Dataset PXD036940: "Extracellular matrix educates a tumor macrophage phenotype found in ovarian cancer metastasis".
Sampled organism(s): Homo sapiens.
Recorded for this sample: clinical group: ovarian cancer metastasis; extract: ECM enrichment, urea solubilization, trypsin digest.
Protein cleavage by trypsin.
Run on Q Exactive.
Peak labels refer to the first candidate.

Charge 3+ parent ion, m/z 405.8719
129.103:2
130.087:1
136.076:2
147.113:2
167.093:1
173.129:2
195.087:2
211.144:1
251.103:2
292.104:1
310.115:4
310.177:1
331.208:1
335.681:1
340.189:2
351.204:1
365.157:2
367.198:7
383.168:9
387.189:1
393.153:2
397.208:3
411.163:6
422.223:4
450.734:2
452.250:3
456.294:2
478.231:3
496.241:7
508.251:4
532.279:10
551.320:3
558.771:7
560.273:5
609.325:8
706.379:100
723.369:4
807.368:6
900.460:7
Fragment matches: y1+ +K 147.113, y2+ +Y 310.177, y3+ +G 367.198, y4+ +E 496.241, y5+ +L 609.325, y6+ +P 706.379, y7++ +H 422.223, y8+ +G 900.460, y8++ 450.734, y9++ +D 508.251, y10++ +T 558.771, y1-H2O+ 129.103, y1-NH3+ 130.087, y4-H2O+ 478.231, a2+ 173.129, int GH-CO 167.093, int GH 195.087, int PL 211.144, int DGH 310.115, int PLE 340.189, int PLEG 397.208, int TDGH 411.163, int PLEGY 560.273, Imm-Y 136.076
Top hit: VTDGHPLEGYK
Assignment confidence: secure
Monoisotopic mass: 1214.5932 Da; Precursor mass error: +0.6 ppm; Bond coverage: 10 of 10; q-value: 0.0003; Protein: Collagen alpha-1(VI) chain (COL6A1, P12109); Organism: Homo sapiens; Measured neutral mass: 1214.594 Da; Peptide ends: one end was not made by the enzyme